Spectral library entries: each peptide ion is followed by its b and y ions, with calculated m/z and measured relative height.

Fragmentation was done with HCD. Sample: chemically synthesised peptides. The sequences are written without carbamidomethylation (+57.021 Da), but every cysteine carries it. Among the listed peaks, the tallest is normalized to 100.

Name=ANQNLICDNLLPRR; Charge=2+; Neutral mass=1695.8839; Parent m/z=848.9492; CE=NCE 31
    175.119   43 y1
    428.189   14 b4
    428.273   29 y3
    541.273   43 b5
    768.484   100 y6
    929.415   14 b8

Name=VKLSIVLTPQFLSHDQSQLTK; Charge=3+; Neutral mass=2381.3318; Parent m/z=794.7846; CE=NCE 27
    147.113   8 y1
    228.171   45 b2
    248.160   11 y2
    341.255   23 b3
    361.245   8 y3
    428.287   9 b4
    541.371   20 b5
    576.335   8 y5
    640.439   12 b6
    704.394   8 y6
    753.523   6 b7
    764.891   100 y13^2+
    815.415   66 y14^2+
    819.421   12 y7
    854.571   11 b8
    871.957   69 y15^2+
    921.491   88 y16^2+
    956.480   17 y8
    978.033   37 y17^2+
    1021.549   94 y18^2+
    1043.512   29 y9
    1078.092   98 y19^2+
    1079.682   5 b10
    1156.596   11 y10
    1303.664   9 y11
    1431.723   5 y12
    1528.775   58 y13
    1629.823   11 y14
    1742.907   5 y15

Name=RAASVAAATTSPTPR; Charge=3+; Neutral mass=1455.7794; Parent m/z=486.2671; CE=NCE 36
    175.119   5 y1
    235.640   15 y4^2+
    243.145   2 b5^2+
    272.172   18 y2
    278.664   14 b6^2+
    314.182   12 b7^2+
    349.701   3 b8^2+
    373.219   6 y3
    386.215   16 b4
    400.225   3 b9^2+
    470.272   76 y4
    485.283   53 b5
    556.320   100 b6
    557.304   77 y5
    615.328   1 y13^2+
    627.357   88 b7
    658.352   46 y6
    698.394   38 b8
    759.400   32 y7
    799.442   4 b9
    830.437   12 y8
    901.474   4 y9
    972.511   1 y10

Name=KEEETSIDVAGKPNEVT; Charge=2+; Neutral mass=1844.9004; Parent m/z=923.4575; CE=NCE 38
    120.066   15 y1
    219.134   8 y2
    258.145   54 b2
    387.187   54 b3
    516.230   35 b4
    559.272   100 y5
    580.278   15 b11^2+
    617.278   35 b5
    687.367   23 y6
    704.310   42 b6
    744.389   23 y7
    815.426   23 y8
    817.394   35 b7
    932.421   96 b8
    1029.521   12 y10
    1031.489   35 b9
    1102.526   19 b10
    1159.548   8 b11
    1229.637   8 y12
    1287.643   8 b12

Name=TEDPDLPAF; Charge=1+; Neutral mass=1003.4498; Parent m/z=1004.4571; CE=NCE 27
    231.098   2 b2
    237.123   2 y2
    334.176   59 y3
    346.124   15 b3
    443.177   3 b4
    447.260   8 y4
    558.204   16 b5
    659.340   16 y6
    671.288   100 b6
    768.341   4 b7
    774.367   3 y7
    839.378   7 b8

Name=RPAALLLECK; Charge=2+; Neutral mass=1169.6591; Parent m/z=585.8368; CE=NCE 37
    147.113   36 y1
    254.161   4 b2
    307.143   100 y2
    311.705   5 b6^2+
    368.247   5 b7^2+
    396.235   8 b4
    436.186   10 y3
    509.319   36 b5
    549.270   10 y4
    622.404   82 b6
    662.354   4 y5
    735.488   58 b7
    864.530   85 b8
    1014.565   5 y9
    1024.561   7 b9

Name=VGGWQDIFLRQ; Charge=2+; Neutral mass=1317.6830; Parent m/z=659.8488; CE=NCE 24
    147.076   47 y1
    157.097   10 b2
    214.119   7 b3
    303.178   63 y2
    400.198   22 b4
    416.262   39 y3
    460.253   8 y7^2+
    528.257   22 b5
    553.293   20 y8^2+
    563.330   100 y4
    581.804   12 y9^2+
    586.814   49 b10^2+
    610.315   17 y10^2+
    643.283   20 b6
    676.414   27 y5
    756.367   24 b7
    791.441   75 y6
    903.436   14 b8
    919.500   80 y7
    1016.520   20 b9
    1162.600   8 y9
    1172.621   22 b10
    1219.622   15 y10

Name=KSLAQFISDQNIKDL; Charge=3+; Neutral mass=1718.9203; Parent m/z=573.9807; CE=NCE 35
    132.102   13 y1
    216.134   3 b2
    247.129   15 y2
    264.661   7 b5^2+
    329.218   6 b3
    338.195   3 b6^2+
    375.224   55 y3
    394.737   2 b7^2+
    400.255   13 b4
    438.253   6 b8^2+
    488.308   12 y4
    495.766   2 b9^2+
    528.314   52 b5
    602.351   17 y5
    616.817   2 b11^2+
    675.382   100 b6
    730.409   8 y6
    788.466   17 b7
    794.920   6 b14^2+
    845.436   10 y7
    875.499   4 b8
    932.468   41 y8
    990.525   5 b9
    1045.552   5 y9
    1118.584   3 b10
    1232.627   2 b11

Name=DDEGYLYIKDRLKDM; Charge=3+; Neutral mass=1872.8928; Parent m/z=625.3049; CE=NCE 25
    150.058   3 y1
    231.061   51 b2
    265.085   3 y2
    331.686   2 y5^2+
    360.104   14 b3
    393.180   1 y3
    417.125   6 b4
    453.247   3 y7^2+
    509.789   5 y8^2+
    580.189   3 b5
    591.321   20 y9^2+
    647.863   35 y10^2+
    662.365   1 y5
    693.273   1 b6
    729.395   21 y11^2+
    757.905   100 y12^2+
    777.392   2 y6
    805.415   4 b13^2+
    822.427   69 y13^2+
    862.928   4 b14^2+
    879.940   6 y14^2+
    905.487   3 y7
    1018.571   1 y8
    1181.635   1 y9

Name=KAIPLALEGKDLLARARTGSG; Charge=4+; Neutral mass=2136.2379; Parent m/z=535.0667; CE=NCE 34
    200.139   5 b2
    313.223   13 b3
    410.276   9 b4
    434.581   9 y13^3+
    444.754   1 y9^2+
    477.595   3 y14^3+
    501.296   26 y10^2+
    515.290   11 y15^3+
    523.360   12 b5
    538.969   12 y16^3+
    548.279   2 y6
    558.810   20 y11^2+
    568.837   1 b11^2+
    576.664   7 y17^3+
    594.397   27 b6
    609.015   100 y18^3+
    622.857   8 y12^2+
    646.709   11 y19^3+
    651.368   73 y13^2+
    670.388   4 y20^3+
    707.481   4 b7
    715.889   69 y14^2+
    772.431   34 y15^2+
    807.950   50 y16^2+
    864.492   13 y17^2+
    913.018   17 y18^2+
    1001.585   1 y10

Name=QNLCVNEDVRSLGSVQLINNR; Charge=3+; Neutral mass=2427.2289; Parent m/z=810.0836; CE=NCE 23
    175.119   10 y1
    243.109   28 b2
    356.193   14 b3
    403.205   13 y3
    516.289   15 y4
    615.292   8 b5
    629.373   12 y5
    678.889   18 y12^2+
    728.423   58 y13^2+
    757.432   29 y6
    785.937   15 y14^2+
    850.458   23 y15^2+
    856.500   7 y7
    907.479   100 y16^2+
    943.532   6 y8
    957.014   58 y17^2+
    1000.553   37 y9
    1037.029   72 y18^2+
    1093.571   45 y19^2+
    1150.592   15 y20^2+

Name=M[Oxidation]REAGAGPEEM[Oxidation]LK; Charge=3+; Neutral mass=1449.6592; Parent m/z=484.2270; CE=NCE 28
    147.113   5 y1
    252.615   1 b4^2+
    260.197   3 y2
    281.126   5 b5^2+
    304.144   2 b2
    316.645   10 b6^2+
    345.155   7 b7^2+
    381.689   100 y6^2+
    407.232   5 y3
    410.199   35 y7^2+
    433.186   2 b3
    504.223   4 b4
    536.275   17 y4
    561.245   41 b5
    632.282   40 b6
    665.317   29 y5
    689.304   51 b7
    762.370   32 y6
    819.392   18 y7
    890.429   1 y8